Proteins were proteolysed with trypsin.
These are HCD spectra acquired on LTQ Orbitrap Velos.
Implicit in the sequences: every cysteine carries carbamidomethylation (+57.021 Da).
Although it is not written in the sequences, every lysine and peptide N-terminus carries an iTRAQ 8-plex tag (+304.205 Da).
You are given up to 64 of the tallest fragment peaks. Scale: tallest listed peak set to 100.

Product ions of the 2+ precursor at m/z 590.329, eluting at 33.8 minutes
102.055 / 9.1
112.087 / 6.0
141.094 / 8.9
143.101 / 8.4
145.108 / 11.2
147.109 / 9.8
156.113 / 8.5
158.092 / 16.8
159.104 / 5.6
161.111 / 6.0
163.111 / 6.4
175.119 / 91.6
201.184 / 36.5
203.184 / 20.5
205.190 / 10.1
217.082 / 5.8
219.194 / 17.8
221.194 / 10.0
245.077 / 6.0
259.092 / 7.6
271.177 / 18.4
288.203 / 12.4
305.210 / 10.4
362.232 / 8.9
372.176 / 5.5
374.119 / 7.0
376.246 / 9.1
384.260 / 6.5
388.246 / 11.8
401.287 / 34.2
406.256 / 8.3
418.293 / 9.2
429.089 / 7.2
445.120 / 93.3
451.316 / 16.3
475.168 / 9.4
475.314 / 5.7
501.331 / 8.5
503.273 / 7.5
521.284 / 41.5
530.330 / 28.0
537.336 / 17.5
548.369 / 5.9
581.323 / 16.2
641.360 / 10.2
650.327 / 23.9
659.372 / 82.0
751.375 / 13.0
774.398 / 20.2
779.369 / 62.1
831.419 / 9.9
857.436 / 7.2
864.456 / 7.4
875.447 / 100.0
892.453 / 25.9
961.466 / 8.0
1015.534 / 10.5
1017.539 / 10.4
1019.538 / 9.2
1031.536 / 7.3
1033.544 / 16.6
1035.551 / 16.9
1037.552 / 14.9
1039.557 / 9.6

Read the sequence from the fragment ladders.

With a charge of 2+, the precursor at m/z 590.329 amounts to 1178.643 Da as a neutral molecule.

Reading from the C-terminal end, the y series starts at water plus a proton (19.018):
y1 175.119: +156.101 = R
y2 288.203: +113.084 = L/I
y3 401.287: +113.084 = L/I
y4 530.330: +129.043 = E
y5 659.372: +129.042 = E
y6 774.398: +115.026 = D
Delta mass, final y ion to intact peptide (MH+): 405.25 = T with the terminal +304.21

Stepping through the b ions from the N-terminus, beginning from a proton (1.007):
b1 406.256: +405.249 = T with the terminal +304.21
b2 521.284: +115.028 = D
b3 650.327: +129.043 = E
b4 779.369: +129.042 = E
b5 892.453: +113.084 = L/I
Remaining mass between the last b ion and MH+ - H2O: 269.19 = a gap, perhaps L/I + R

Spectrum assigned to TDEELLR (calc. 1178.645 Da). These steps cannot tell L from I.

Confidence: high, 99%
Fragment assignments: {"y1": 175.119, "y5": 659.372, "b4": 779.369, "b2": 521.284, "y3": 401.287, "y4": 530.330, "b5": 892.453, "b3": 650.327, "y6": 774.398, "y2-NH3": 271.177, "y1-NH3": 158.092, "prec-H2O^2": 581.323, "a4": 751.375, "y2": 288.203, "intact tag": 305.210, "y5-H2O": 641.360, "E immonium": 102.055, "b1": 406.256, "int EE": 259.092, "b2-H2O": 503.273, "a5": 864.456, "int DEE": 374.119, "y3-NH3": 384.260, "int DE": 245.077, "R-NH3 immonium": 112.087, "int DE-CO": 217.082, "int EEL": 372.176}